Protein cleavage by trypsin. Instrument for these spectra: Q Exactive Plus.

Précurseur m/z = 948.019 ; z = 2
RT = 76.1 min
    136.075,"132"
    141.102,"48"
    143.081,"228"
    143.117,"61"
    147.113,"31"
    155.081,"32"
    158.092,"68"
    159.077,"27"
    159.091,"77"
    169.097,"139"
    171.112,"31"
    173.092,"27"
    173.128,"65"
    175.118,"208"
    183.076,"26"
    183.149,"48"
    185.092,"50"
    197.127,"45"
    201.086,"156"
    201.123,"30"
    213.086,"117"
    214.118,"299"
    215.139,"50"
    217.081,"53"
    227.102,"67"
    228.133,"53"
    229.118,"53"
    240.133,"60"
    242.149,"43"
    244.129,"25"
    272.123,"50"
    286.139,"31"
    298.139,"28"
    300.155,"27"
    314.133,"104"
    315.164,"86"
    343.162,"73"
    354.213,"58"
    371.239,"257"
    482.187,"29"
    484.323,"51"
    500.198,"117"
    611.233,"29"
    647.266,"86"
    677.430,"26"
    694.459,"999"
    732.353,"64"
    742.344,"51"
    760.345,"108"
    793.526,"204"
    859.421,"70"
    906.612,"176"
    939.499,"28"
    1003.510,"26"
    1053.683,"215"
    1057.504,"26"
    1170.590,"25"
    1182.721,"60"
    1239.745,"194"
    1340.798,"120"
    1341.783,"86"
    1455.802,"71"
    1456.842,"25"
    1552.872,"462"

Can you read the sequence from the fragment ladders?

Precursor m/z = 948.019, charge = 2+, neutral mass = 1894.023 Da.

y ladder from the C-terminus, baseline water + proton = 19.018:
y1 175.118: +156.100 = R
y3 371.239: +196.121 = a gap that could be P + V
y4 484.323: +113.084 = L/I
y6 694.459: +210.136 = a gap that could be L/I + P
y7 793.526: +99.067 = V
y8 906.612: +113.086 = L/I
y9 1053.683: +147.071 = F
y10 1182.721: +129.038 = E
y11 1239.745: +57.024 = G
y12 1340.798: +101.053 = T
y14 1552.872: +212.074 = a gap that could be D + P
Whole peptide (MH+) minus the last y ion: 342.16 = a gap of unknown composition

b series, reading in from the N-terminus, initial value a proton (1.007):
b2 143.081: +142.074 = maybe A + A
b3 214.118: +71.037 = A
b4 343.162: +129.044 = E

From these steps alone: [gap 142.074]AE[gap 212.074]TGEFLV[gap 210.136]L[gap 196.121]R. Read L as L or I.

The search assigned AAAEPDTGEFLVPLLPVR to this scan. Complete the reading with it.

142.074 Da is AA, whose residues add up to 142.074.
212.074 Da is PD, whose residues add up to 212.080.
210.136 Da is PL, whose residues add up to 210.137.
196.121 Da is PV, whose residues add up to 196.121.
The whole peptide comes to 1894.020 Da, against 1894.023 measured.

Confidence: confident
Assignments:
| m/z | ion |
|---|---|
| 143.08 | b2 |
| 158.09 | y1-NH3 |
| 159.08 | int TG |
| 173.09 | int AE-CO |
| 175.12 | y1 |
| 183.08 | int AE-H2O |
| 185.09 | int PD-CO |
| 197.13 | int VP |
| 201.09 | int AE |
| 213.09 | int PD |
| 214.12 | b3 |
| 217.08 | int DT |
| 227.10 | int EP |
| 272.12 | int AAE |
| 298.14 | int AEP |
| 314.13 | int PDT |
| 315.16 | a4 |
| 343.16 | b4 |
| 354.21 | y3-NH3 |
| 371.24 | y3 |
| 484.32 | y4 |
| 500.20 | int PDTGE |
| 647.27 | int PDTGEF |
| 677.43 | y6-NH3 |
| 694.46 | y6 |
| 793.53 | y7 |
| 906.61 | y8 |
| 939.50 | precursor-NH3++ |
| 1053.68 | y9 |
| 1182.72 | y10 |
| 1239.75 | y11 |
| 1340.80 | y12 |
| 1552.87 | y14 |